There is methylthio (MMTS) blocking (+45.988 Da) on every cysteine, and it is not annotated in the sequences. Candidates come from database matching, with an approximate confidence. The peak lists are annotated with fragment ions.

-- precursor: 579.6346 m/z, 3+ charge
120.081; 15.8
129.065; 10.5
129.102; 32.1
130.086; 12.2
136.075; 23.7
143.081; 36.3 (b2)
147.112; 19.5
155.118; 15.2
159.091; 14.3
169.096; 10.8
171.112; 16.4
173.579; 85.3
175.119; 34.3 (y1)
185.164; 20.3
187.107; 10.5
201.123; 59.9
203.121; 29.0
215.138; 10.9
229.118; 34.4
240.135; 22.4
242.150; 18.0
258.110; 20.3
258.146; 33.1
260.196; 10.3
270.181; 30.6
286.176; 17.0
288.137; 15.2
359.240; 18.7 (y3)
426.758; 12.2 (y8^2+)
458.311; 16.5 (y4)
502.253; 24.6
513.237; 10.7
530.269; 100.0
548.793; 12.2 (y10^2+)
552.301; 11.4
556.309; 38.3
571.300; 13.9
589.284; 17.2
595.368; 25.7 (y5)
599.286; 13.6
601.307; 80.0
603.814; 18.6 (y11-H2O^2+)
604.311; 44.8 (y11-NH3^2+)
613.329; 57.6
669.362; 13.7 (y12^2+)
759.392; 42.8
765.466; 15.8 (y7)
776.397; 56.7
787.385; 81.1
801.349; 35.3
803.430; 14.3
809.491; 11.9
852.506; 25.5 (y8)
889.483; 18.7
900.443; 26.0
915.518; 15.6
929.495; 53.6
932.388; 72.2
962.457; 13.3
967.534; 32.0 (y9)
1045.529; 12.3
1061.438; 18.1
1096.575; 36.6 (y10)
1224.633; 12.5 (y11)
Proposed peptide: AAAGELQEDSGLHVLAR
Probability: 99%
Modifications: none | Precursor error: -1.9 ppm | Intensity explained: 20% | Bond coverage: 11 of 16 | Source protein: EF hand domain containing 2 (Efhd2, Q8C845) | Protein positions: 160-176 | Stretches of unproven order: A3-E5, G11-L12, L15-A16
Probable second peptide in the scan: VMGLGLSPEEK (2+), giving 147.112 y1; 288.137 b3; 502.253 y4; 589.284 y5; 759.392 y7; 929.495 y9

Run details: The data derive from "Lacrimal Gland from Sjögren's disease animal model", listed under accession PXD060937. The biological material was derived from Mus musculus. The study compares the lacrimal gland proteome of a mouse model of Sjögren's disease and aqueous-deficient dry eye with wild-type control mice. Lacrimal glands from 38-week-old male NOD-derived NOR/LtJ mice and age- and sex-matched BALB/c controls were analysed by label-free quantitative proteomics. Experimental condition: material: lacrimal gland; strain: NOR/LtJ (NOD-derived); health: Sjögren's disease model (dry eye); time: 38 weeks of age; extract: urea lysate, S-Trap tryptic digest. Protease for the digest: trypsin. Run on Orbitrap Fusion ETD, fragmented with HCD.